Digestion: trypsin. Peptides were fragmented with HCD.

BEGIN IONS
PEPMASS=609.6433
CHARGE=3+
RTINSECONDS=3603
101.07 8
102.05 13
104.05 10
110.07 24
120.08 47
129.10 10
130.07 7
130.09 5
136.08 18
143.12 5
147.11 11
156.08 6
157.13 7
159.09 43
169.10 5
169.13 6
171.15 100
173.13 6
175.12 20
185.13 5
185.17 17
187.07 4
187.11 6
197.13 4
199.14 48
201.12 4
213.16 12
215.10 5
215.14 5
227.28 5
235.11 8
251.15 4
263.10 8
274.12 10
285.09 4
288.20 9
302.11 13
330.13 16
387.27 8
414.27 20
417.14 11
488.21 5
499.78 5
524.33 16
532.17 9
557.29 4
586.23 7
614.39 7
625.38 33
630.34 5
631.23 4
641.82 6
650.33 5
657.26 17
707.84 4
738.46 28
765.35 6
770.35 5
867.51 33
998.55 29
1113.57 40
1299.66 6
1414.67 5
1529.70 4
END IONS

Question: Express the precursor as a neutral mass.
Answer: That works out to 1825.908 Da: (m/z − 1.00728) × 3.

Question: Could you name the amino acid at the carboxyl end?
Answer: Residue: arginine (R).

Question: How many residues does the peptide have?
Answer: 15 residues long.

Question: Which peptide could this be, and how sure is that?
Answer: VVVDDWDMEITHVIR
Confidence: 99%

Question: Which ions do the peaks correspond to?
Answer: 171.15: a2 | 199.14: b2 | 159.09: W immonium | 1113.57: y9 | 867.51: y7 | 625.38: y5 | 998.55: y8 | 738.46: y6 | 110.07: H immonium | 175.12: y1 | 185.17: internal VI-CO | 524.33: y4 | 330.13: internal VDD | 102.05: E immonium | 302.11: internal DW | 213.16: internal VI | 417.14: internal DDW | 104.05: M immonium | 274.12: internal DW-CO | 532.17: internal DDWD | 288.20: y2 | 387.27: y3 | 1299.66: y10 | 765.35: y12++ | 187.11: internal VD-CO | 641.82: y10-NH3++ | 499.78: y8++ | 215.10: internal VD | 650.33: y10++ | 1414.67: y11 | 215.14: internal IT | 1529.70: y12 | 707.84: y11++ | 197.13: internal IT-H2O | 557.29: y9++